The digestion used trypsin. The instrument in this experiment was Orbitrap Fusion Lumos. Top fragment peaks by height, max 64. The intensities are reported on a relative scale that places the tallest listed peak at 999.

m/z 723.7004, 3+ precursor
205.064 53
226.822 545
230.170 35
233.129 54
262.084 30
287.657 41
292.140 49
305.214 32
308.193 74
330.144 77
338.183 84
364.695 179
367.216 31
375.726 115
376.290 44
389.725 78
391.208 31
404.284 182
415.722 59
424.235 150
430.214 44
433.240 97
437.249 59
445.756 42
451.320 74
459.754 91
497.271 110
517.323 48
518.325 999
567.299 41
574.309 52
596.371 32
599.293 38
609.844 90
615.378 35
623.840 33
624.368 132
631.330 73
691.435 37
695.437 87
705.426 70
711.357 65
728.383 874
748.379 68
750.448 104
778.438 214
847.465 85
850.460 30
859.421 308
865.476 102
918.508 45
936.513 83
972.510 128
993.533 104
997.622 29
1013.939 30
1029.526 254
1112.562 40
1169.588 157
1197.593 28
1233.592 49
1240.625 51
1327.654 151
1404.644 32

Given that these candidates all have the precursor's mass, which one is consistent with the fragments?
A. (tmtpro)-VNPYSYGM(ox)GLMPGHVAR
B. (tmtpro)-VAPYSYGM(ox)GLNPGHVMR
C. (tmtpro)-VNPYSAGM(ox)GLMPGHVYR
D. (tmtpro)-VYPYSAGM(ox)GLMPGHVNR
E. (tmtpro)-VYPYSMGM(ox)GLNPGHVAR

Option: C; peptide: (tmtpro)-VNPYSAGM(ox)GLMPGHVYR. Matches (b and y ions) = 5 for A, 1 for B, 20 for C, 1 for D and 1 for E.

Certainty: 99%
Labelled peaks: 518.325 -> b2; 728.383 -> y6; 859.421 -> y7; 1029.526 -> y9; 778.438 -> b4; 404.284 -> b1; 364.695 -> y6++; 1169.588 -> a9; 1327.654 -> y13-CH4SO; 972.510 -> y8; 750.448 -> a4; 993.533 -> b7; 865.476 -> b5; 847.465 -> b5-H2O; 338.183 -> y2; 936.513 -> b6; 631.330 -> y5; 711.357 -> y6-NH3; 437.249 -> y3; 205.064 -> internal-GM(ox); 574.309 -> y4; 1240.625 -> y12-CH4SO; 292.140 -> internal-PGH; 1233.592 -> y11; 918.508 -> b6-H2O; 430.214 -> y7++; 376.290 -> a1; 287.657 -> y4++; 1112.562 -> y10-CH4SO; 615.378 -> b3; 305.214 -> whole tag; 391.208 -> internal-PGHV; 262.084 -> internal-GM(ox)G; 1197.593 -> b9